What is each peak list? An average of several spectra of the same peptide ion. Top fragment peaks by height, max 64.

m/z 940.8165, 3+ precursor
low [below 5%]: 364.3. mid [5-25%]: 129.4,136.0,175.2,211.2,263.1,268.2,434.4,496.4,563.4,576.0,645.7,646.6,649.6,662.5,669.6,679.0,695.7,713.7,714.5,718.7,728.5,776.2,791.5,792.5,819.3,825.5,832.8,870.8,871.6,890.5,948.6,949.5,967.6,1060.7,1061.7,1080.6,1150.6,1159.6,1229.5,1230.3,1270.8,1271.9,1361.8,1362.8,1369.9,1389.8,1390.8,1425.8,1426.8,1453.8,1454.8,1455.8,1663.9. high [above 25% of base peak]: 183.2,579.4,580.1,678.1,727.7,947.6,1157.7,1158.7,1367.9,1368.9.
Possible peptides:
1. DM[+15.9949]TPAHRPIDFGVPIPIGVEVETSAR (prob. 99%)
Mods: oxidation on M2; Intensity explained: 69%
Ion assignments: 175.2 -> y1; 263.1 -> b2; 364.3 -> b3; 434.4 -> y4; 563.4 -> y5; 576.0 -> b10++; 579.4 -> y11++; 649.6 -> b11++; 662.5 -> y6; 678.1 -> b12++; 718.7 -> b13-H2O++; 727.7 -> b13++; 776.2 -> b14++; 791.5 -> y7; 792.5 -> y7 13C; 825.5 -> b7; 832.8 -> b15++; 890.5 -> y8; 947.6 -> y9; 948.6 -> y9 13C; 1060.7 -> y10; 1061.7 -> y10 13C; 1150.6 -> b10; 1157.7 -> y11; 1158.7 -> y11 13C; 1229.5 -> y23++; 1270.8 -> y12; 1271.9 -> y12 13C; 1367.9 -> y13; 1368.9 -> y13 13C; 1453.8 -> b13; 1454.8 -> b13 13C; 1663.9 -> b15

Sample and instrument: The sample was taken from Zea mays. Fragmentation by HCD. Fragment masses are of low resolution, good to about 0.5 m/z.